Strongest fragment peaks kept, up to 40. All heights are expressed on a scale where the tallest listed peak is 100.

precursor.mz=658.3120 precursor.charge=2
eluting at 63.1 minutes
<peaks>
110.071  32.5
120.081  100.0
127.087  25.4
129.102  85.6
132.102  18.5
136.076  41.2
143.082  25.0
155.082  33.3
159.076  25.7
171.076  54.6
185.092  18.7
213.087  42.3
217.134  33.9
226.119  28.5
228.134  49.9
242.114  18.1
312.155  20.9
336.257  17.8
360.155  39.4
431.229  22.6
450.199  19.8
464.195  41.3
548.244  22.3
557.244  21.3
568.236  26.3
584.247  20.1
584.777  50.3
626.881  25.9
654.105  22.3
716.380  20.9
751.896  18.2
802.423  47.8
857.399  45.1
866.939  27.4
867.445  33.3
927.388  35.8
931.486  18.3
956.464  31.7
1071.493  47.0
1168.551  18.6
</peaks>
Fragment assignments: [(132.102, "y1 +L"), (857.399, "y8"), (956.464, "y9 +V"), (1071.493, "y10 +D"), (1168.551, "y11 +P"), (584.777, "y11++"), (360.155, "b3 +FPD"), (927.388, "b8"), (464.195, "b8++"), (557.244, "b10++ +VS"), (548.244, "b10-H2O++"), (217.134, "a2"), (159.076, "int SA"), (185.092, "int PD-CO"), (213.087, "int PD"), (312.155, "int PDV"), (110.071, "H immonium"), (120.081, "F immonium")]
ID: FPDVSEDHVSAL - confident, 99%
PTMs: none; Formula: C58H86N14O21; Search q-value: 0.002; From protein: Exocyst complex component 3-like protein (EXOC3L1, Q86VI1); Position in protein: 673-684; Measured neutral mass: 1314.609 Da

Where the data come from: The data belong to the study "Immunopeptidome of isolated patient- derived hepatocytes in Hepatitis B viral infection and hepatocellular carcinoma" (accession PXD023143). This sample is of Homo sapiens origin. Experimental condition: extract: HLA-I bound peptides (immunoprecipitation). Protease treatment was omitted before the peptides were measured. How were the spectra acquired? On Orbitrap Fusion Lumos, using HCD.